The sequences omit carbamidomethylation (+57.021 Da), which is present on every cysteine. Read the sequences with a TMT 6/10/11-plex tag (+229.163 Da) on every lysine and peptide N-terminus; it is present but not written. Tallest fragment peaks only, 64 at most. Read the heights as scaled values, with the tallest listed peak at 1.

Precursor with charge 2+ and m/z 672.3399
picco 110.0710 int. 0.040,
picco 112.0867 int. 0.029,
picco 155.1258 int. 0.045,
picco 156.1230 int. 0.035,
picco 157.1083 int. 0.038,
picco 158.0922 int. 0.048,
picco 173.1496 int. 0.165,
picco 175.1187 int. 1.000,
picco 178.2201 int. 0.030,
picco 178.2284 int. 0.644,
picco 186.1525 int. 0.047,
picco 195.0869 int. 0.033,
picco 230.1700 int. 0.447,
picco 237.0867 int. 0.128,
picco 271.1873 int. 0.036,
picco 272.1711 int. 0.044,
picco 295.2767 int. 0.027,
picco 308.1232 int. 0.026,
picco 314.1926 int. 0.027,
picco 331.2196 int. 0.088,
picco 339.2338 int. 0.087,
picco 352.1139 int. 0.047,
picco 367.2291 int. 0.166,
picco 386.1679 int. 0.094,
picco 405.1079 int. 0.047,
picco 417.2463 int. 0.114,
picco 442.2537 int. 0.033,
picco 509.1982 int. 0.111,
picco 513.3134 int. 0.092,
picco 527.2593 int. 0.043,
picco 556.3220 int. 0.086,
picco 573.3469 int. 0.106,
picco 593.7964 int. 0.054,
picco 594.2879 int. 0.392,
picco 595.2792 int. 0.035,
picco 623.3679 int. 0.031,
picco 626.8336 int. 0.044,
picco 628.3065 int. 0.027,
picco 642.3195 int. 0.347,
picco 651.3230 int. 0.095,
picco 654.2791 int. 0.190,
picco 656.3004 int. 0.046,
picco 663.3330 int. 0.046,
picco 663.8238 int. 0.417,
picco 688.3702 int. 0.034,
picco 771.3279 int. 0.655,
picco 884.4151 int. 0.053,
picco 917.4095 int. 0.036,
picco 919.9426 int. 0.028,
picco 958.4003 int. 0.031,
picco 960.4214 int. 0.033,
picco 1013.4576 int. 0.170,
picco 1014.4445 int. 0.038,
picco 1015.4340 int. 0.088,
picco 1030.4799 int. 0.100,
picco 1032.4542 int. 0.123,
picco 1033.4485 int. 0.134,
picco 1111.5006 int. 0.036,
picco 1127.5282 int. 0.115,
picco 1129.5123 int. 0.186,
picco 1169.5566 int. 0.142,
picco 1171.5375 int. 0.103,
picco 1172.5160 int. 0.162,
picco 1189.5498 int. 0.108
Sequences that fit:
1. HCEDIERR (confidence 99%)
Modifications: only the fixed ones
Theoretical neutral mass: 1342.6615 Da
Organism: Rattus norvegicus
Measured neutral mass: 1342.665 Da
Order taken from the database: none
Identified fragments: {"110.0710": "immonium H", "112.0867": "immonium R-NH3", "157.1083": "y1-H2O", "158.0922": "y1-NH3", "175.1187": "y1", "230.1700": "intact tag", "314.1926": "y2-NH3", "331.2196": "y2", "339.2338": "a1", "367.2291": "b1", "386.1679": "b4^2", "405.1079": "internal-CED", "442.2537": "y3-H2O", "527.2593": "b2", "556.3220": "y4-NH3", "573.3469": "y4", "628.3065": "a3", "656.3004": "b3", "663.3330": "prec-H2O^2", "663.8238": "prec-NH3^2", "688.3702": "y5", "771.3279": "b4", "884.4151": "b5", "960.4214": "y7-NH3", "1013.4576": "b6", "1169.5566": "b7"}

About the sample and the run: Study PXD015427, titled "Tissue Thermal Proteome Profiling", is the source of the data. Sample: Rattus norvegicus. Thermal proteome profiling is applied to tissues from animals dosed with the histone deacetylase inhibitor panobinostat, and to whole blood, to map proteome-wide thermal stability and organ-specific target and off-target engagement. Samples heated across a temperature range are multiplexed with TMT10 labels, so each run holds several temperature points. Peptides were produced with trypsin as the protease. Instrument used: Q Exactive. Fragmentation used: HCD.